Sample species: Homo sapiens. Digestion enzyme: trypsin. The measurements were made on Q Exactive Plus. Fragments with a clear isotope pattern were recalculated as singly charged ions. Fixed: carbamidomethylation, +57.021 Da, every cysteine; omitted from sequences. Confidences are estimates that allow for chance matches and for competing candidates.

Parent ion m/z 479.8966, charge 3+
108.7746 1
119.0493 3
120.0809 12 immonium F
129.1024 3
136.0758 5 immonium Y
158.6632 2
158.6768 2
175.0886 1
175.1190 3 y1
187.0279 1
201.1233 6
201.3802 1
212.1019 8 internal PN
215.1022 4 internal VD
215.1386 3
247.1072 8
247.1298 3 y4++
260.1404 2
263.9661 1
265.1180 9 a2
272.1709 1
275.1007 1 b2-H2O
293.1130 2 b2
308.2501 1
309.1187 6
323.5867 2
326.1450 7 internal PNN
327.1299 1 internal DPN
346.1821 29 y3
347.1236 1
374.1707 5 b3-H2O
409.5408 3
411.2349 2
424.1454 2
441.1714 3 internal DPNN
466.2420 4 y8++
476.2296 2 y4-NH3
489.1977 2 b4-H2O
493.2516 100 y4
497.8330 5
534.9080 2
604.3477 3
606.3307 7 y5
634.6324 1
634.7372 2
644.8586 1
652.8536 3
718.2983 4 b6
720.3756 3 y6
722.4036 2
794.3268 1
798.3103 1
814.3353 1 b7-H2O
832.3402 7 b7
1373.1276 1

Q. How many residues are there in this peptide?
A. Peptide length = 12 residues.

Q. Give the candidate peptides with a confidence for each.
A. EYVDPNNIFGNR
Confidence: 0.99

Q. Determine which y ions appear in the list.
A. y1, y3, y4, y5, y6 and y8.